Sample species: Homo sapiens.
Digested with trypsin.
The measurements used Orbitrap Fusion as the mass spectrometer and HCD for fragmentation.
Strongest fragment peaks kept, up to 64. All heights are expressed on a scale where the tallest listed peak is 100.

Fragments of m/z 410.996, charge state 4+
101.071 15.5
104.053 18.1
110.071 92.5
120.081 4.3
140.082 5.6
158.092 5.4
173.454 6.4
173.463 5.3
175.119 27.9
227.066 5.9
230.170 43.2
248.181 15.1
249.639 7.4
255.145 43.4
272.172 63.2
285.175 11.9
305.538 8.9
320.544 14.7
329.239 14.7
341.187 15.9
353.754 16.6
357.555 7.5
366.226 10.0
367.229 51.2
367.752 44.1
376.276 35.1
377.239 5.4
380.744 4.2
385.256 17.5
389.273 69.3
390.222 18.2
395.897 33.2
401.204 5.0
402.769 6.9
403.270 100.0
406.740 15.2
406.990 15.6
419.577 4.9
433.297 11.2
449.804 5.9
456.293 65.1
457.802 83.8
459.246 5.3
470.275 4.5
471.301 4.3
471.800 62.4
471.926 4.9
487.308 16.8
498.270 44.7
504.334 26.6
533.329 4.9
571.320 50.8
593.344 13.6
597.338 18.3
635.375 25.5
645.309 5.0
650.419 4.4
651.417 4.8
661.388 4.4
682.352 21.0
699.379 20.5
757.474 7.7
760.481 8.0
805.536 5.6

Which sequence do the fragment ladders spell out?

From precursor m/z 410.996 and charge 4+, the neutral mass comes to 1639.955 Da.

The y series goes from the C-terminus, and its starting value is water plus a proton (19.018):
y1 175.119: +156.101 = R
y2 272.172: +97.053 = P
y3 385.256: +113.084 = L/I
y4 456.293: +71.037 = A
y5 571.320: +115.027 = D
y6 699.379: +128.059 = Q
Step from the last y ion to MH+: 941.58 = an unassigned stretch

Reading from the N-terminal end, the b series starts at a proton (1.007):
b1 377.239: +376.232 = F with the terminal +229.16
b3 805.536: +428.297 = a gap that may be A + K(+229.16) (this step gives no order)

b 805.536 plus y 699.379 differs from the neutral mass plus two protons by 137.05 = H

Result: [TMT6plex]-F[gap 428.297]HQDALPR, incomplete where a mass is shown. Mass does not tell L from I, so L stands for either.

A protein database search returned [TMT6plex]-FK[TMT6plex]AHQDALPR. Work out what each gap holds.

428.297: K[TMT6plex]A, 428.295 by calculation
Whole peptide: calculated 1639.956 Da, measured 1639.955.

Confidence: 0.99
Peak assignments:
175.119	y1
272.172	y2
385.256	y3
456.293	y4
571.320	y5
699.379	y6
377.239	b1
367.752	b2^2
805.536	b3
403.270	b3^2
471.800	b4^2
357.555	b5^3
593.344	b6^2
395.897	b6^3
419.577	b7^3
158.092	y1-NH3
255.145	y2-NH3
682.352	y6-NH3
341.187	y6-H2O^2
406.740	prec-NH3^4
101.071	Q immonium
110.071	H immonium
120.081	F immonium
230.170	intact tag
406.990	prec-NH3^4 iso1